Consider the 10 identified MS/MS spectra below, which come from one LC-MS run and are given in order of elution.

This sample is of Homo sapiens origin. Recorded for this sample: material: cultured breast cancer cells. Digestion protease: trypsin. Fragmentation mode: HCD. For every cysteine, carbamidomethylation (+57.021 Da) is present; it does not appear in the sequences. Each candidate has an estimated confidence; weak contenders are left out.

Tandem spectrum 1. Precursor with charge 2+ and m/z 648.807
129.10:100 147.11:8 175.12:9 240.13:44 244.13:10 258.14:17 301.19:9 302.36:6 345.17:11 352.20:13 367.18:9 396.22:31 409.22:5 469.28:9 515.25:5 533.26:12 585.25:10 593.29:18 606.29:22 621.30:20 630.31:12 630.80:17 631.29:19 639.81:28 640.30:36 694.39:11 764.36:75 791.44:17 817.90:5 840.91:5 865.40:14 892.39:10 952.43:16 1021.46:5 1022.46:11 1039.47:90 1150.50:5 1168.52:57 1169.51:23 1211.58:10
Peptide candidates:
1) KESSTPEEFSR	high
Mods: none; Source protein: Citron Rho-interacting kinase (CIT, O14578)
Ion assignments: y1 +R (175.12) | y3 +FS (409.22) | y6 +PEE (764.36) | y7 +T (865.40) | y8 +S (952.43) | y9 +S (1039.47) | y10 +E (1168.52) | b2 +KE (258.14) | b3 +S (345.17) | b5 +ST (533.26) | b6 +P (630.31) | y9-H2O (1021.46) | y9-NH3 (1022.46) | y10-H2O (1150.50) | b2-H2O (240.13) | b5-H2O (515.25) | precursor-H2O++ (639.81) | precursor-NH3++ (640.30)

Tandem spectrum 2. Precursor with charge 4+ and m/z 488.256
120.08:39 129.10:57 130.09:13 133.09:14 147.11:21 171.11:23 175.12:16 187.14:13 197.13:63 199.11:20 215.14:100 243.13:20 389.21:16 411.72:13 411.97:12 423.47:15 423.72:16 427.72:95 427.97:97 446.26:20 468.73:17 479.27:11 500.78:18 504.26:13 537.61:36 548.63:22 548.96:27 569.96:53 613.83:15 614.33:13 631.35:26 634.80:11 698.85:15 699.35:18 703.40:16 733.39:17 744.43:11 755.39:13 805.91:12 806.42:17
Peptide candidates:
1) ELPTLKDM[Oxidation]DFLNKNQK	high
Mods: oxidation on M8; Source protein: Phosphatidylinositol 5-phosphate 4-kinase type-2 gamma (PIP4K2C, Q8TBX8)
Ion assignments: y1 +K (147.11) | y3 +NQ (389.21) | y5 +NK (631.35) | y6 +L (744.43) | y7++ +F (446.26) | y10++ +DM[Oxidation]D (634.80) | y11++ +K (698.85) | y12++ +L (755.39) | y13++ +T (805.91) | y13+++ (537.61) | y14+++ +P (569.96) | y14++++ (427.72) | b2 +EL (243.13) | y1-H2O (129.10) | y1-NH3 (130.09) | y5-NH3 (614.33) | a2 (215.14) | immonium F (120.08) | y14++++ M+1 (427.97) | y11++ M+1 (699.35) | y13++ M+1 (806.42)

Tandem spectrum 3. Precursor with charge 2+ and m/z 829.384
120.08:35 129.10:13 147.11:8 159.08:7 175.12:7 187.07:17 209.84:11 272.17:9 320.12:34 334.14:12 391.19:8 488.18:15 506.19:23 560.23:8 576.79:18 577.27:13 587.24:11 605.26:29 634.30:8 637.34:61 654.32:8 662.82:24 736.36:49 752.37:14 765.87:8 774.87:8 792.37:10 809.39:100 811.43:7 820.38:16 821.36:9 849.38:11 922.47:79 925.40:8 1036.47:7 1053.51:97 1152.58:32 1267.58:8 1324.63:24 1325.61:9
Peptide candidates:
1) GEFGDVMLGDYRGNK	high
Mods: none; Source protein: Tyrosine-protein kinase CSK (CSK, P41240)
Ion assignments: y1 +K (147.11) | y5 (637.34) | y6 +D (752.37) | y7 +G (809.39) | y8 +L (922.47) | y9 +M (1053.51) | y10 +V (1152.58) | y10++ (576.79) | y12 +GD (1324.63) | y12++ (662.82) | y13++ +F (736.36) | b2 +GE (187.07) | b3 +F (334.14) | b5 +GD (506.19) | b6 +V (605.26) | b8 +ML (849.38) | y1-H2O (129.10) | y7-NH3 (792.37) | b5-H2O (488.18) | b6-H2O (587.24) | a2 (159.08) | precursor-H2O++ (820.38) | FGD internal (320.12) | immonium F (120.08)

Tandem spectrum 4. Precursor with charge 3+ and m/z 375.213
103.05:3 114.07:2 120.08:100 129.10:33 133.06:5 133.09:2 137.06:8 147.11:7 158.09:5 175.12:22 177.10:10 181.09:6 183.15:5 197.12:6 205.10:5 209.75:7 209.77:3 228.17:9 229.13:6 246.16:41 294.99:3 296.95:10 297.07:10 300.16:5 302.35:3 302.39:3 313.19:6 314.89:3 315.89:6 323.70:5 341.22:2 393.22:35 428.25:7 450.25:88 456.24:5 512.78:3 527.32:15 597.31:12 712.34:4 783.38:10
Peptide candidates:
1) VKIADFGFAR	high
Mods: none; Source protein: Serine/threonine-protein kinase ULK1 (ULK1, O75385)
Ion assignments: y1 +R (175.12) | y2 +A (246.16) | y3 +F (393.22) | y3++ (197.12) | y4 +G (450.25) | y5 +F (597.31) | y6 +D (712.34) | y7 +A (783.38) | y9++ +KI (512.78) | b2 +VK (228.17) | b5 +IAD (527.32) | y1-NH3 (158.09) | y2-NH3 (229.13) | FG-CO internal (177.10) | FG internal (205.10) | IAD internal (300.16) | KIAD internal (428.25) | immonium F (120.08)

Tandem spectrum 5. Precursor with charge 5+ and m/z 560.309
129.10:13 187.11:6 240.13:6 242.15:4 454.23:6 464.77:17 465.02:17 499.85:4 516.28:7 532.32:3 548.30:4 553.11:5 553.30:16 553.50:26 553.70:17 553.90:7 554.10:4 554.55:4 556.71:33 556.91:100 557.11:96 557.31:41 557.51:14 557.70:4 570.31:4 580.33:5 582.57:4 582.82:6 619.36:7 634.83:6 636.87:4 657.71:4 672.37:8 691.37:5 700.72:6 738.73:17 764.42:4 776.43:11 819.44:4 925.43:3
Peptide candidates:
1) QKDVLNEDVRNLTLKIEQETQKR	fairly high
Mods: none; Source protein: Rho-associated protein kinase 2 (ROCK2, O75116)
Ion assignments: y4 (532.32) | y8++ (516.28) | y9++ +K (580.33) | y10++ +L (636.87) | y15+++ (619.36) | y16+++ +D (657.71) | y17+++ +E (700.72) | y18+++ +N (738.73) | y19+++ +L (776.43) | b2-NH3 (240.13) | b4-NH3 (454.23) | b8-NH3 (925.43) | precursor-H2O^5 (556.71) | precursor-NH3^5 (556.91) | precursor-NH3^5 M+1 (557.11) | precursor-NH3^5 M+2 (557.31) | precursor-NH3^5 M+3 (557.51)

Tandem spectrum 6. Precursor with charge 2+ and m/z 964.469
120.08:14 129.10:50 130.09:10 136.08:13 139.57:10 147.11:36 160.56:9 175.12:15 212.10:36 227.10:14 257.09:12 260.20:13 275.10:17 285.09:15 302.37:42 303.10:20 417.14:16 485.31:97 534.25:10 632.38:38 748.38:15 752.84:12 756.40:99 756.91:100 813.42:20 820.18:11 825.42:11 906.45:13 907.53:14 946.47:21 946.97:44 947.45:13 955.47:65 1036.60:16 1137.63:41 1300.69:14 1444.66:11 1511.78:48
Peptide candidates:
1) [Acetyl]-EMNPNYTEFKFPQIK	high
Mods: acetylation on the N-terminus
Ion assignments: y1 +K (147.11) | y2 +I (260.20) | y4 +PQ (485.31) | y5 +F (632.38) | y9 (1137.63) | y10 +Y (1300.69) | y12 +PN (1511.78) | y12++ (756.40) | y13++ +N (813.42) | b2 +[Acetyl]-EM (303.10) | b3 +N (417.14) | y1-H2O (129.10) | y1-NH3 (130.09) | b2-H2O (285.09) | a2 (275.10) | NP internal (212.10) | immonium F (120.08) | immonium Y (136.08) | y12++ M+1 (756.91)

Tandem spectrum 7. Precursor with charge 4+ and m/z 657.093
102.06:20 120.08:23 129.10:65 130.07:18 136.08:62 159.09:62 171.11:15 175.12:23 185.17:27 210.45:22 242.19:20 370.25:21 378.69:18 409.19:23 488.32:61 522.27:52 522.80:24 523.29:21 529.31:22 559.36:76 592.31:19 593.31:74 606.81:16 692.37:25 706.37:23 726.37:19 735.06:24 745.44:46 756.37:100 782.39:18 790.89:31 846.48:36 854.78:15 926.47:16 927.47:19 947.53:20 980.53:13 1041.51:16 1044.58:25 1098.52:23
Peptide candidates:
1) VLKVFHYFESNSEPTTWASIIR via the M+1 peak	fairly high
Mods: none; Source protein: Focal adhesion kinase 1 (PTK2, Q05397)
Ion assignments: y1 +R (175.12) | y4 +SII (488.32) | y5 +A (559.36) | y6 +W (745.44) | y7 +T (846.48) | y8 +T (947.53) | y9 +P (1044.58) | y9++ (522.80) | b12++ (726.37) | b13++ +E (790.89) | b13-NH3++ (782.39) | a2 (185.17) | LK internal (242.19) | immonium E (102.06) | immonium F (120.08) | immonium Y (136.08) | immonium W (159.09)

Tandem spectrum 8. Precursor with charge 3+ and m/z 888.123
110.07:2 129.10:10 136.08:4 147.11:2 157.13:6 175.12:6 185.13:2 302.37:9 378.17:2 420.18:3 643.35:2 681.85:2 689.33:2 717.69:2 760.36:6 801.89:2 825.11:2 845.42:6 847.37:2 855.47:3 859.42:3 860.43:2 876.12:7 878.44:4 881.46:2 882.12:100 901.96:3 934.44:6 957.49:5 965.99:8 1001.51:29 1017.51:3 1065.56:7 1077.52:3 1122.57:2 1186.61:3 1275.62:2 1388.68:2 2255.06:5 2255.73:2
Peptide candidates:
1) [Acetyl]-FTELKAQLSTILEEEKAQQEER	high
Mods: acetylation on the N-terminus; Source protein: Focal adhesion kinase 1 (PTK2, Q05397)
Ion assignments: y1 +R (175.12) | y5 (689.33) | y6 +A (760.36) | y8 +EK (1017.51) | y11 +LEE (1388.68) | y13++ +TI (801.89) | y14++ +S (845.42) | y15++ +L (901.96) | y16++ +Q (965.99) | y17++ +A (1001.51) | y18++ +K (1065.56) | y20++ +EL (1186.61) | b3 +[Acetyl]-FTE (420.18) | y16-NH3++ (957.49) | b5-H2O (643.35) | precursor-H2O+++ (882.12)

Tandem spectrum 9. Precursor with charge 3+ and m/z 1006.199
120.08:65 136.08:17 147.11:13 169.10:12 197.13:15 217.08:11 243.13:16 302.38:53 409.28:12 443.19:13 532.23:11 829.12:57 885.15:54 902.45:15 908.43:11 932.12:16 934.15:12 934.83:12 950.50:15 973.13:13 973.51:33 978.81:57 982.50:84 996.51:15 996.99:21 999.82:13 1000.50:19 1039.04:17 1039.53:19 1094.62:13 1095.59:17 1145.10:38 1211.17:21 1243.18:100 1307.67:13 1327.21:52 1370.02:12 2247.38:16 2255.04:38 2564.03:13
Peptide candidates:
1) ESFPAPVVILPFM[Oxidation]KHGDLHSFLLYSR	fairly high
Mods: oxidation on M13; Source protein: Tyrosine-protein kinase receptor UFO (AXL, P30530)
Ion assignments: y11 (1307.67) | y16++ (982.50) | y17++ +L (1039.04) | y18++ +I (1095.59) | y19++ +V (1145.10) | y21++ +PV (1243.18) | y23++ +PA (1327.21) | y23+++ (885.15) | b2 +ES (217.08) | b5 +FPA (532.23) | y16-CH4SO++ (950.50) | y21-CH4SO++ (1211.17) | b4-H2O (443.19) | PA internal (169.10) | PV internal (197.13) | immonium F (120.08) | immonium Y (136.08)

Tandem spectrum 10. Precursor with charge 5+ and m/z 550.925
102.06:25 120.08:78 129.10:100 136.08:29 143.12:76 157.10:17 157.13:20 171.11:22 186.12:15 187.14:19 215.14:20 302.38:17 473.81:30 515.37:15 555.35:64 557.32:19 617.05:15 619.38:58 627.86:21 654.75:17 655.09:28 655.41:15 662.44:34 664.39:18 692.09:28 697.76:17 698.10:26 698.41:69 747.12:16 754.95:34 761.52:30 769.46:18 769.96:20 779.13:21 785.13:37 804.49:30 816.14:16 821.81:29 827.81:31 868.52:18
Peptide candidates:
1) VGIENFELLKVLGTGAYGKVFLVRK	high
Mods: none; Source protein: Ribosomal protein S6 kinase alpha-5 (RPS6KA5, O75582)
Ion assignments: y4 (515.37) | y5 +F (662.44) | y8++ +GKV (473.81) | y9++ +Y (555.35) | y11++ +GA (619.38) | y13++ +GT (698.41) | y14++ +L (754.95) | y15++ +V (804.49) | y16++ +K (868.52) | y17+++ +L (617.05) | y18+++ +L (654.75) | y19+++ +E (697.76) | y22+++ +ENF (827.81) | b2 +VG (157.10) | a2 (129.10) | GI-CO internal (143.12) | GI internal (171.11) | GK internal (186.12) | immonium E (102.06) | immonium F (120.08) | immonium Y (136.08) | y18+++ M+1 (655.09) | y19+++ M+1 (698.10)